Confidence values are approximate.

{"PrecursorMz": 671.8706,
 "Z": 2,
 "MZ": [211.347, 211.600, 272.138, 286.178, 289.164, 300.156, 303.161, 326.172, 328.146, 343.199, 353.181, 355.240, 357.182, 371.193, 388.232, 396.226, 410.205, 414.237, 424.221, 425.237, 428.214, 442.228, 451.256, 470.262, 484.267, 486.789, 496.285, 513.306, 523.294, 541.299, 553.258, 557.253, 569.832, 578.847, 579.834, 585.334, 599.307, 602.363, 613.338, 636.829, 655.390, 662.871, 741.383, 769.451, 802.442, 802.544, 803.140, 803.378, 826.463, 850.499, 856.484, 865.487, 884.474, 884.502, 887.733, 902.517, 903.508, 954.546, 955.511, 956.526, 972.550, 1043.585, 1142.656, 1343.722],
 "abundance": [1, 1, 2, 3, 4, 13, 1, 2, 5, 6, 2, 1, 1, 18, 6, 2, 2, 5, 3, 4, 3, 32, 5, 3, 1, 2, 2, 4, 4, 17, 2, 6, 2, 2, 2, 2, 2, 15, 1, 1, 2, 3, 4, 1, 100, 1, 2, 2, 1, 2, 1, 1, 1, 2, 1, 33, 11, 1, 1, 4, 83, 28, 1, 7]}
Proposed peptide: ADLAAVEAK[hydroxyisobutyryl]VNR
Confidence: high
PTMs: hydroxyisobutyrylation on K9 | Molecular formula: C57H99N17O20 | Intensity explained: 75% | Bond coverage: 7 of 11 | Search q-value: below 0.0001 | Protein: Cytoplasmic dynein 1 heavy chain 1 (Dync1h1, Q9JHU4) | Protein positions: 3461-3472 | Species: Mus musculus
Annotated peaks: y2-NH3 at 272.138; int. AK[hydroxyisobutyryl] at 286.178; y2 at 289.164; b3 at 300.156; a4 at 343.199; b4-H2O at 353.181; b4 at 371.193; y3 at 388.232; a5 at 414.237; b5-H2O at 424.221; b5 at 442.228; y7++ at 451.256; a6 at 513.306; b6-H2O at 523.294; b6 at 541.299; y10-H2O++ at 569.832; y4-NH3 at 585.334; y4 at 602.363; prec-H2O++ at 662.871; b8 at 741.383; y6 at 802.442; y8-H2O at 954.546; b9 at 955.511; y8 at 972.550; y9 at 1043.585

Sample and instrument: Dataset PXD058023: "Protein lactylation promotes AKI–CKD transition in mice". The biological source of the sample is Mus musculus. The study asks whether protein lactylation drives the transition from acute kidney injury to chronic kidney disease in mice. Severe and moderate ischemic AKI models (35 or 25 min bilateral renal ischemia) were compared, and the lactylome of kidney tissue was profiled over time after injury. Peptides were produced with trypsin as the protease. MS/MS acquired on timsTOF Pro. Processing: isotope clusters collapsed and converted to charge 1; other peaks left as measured.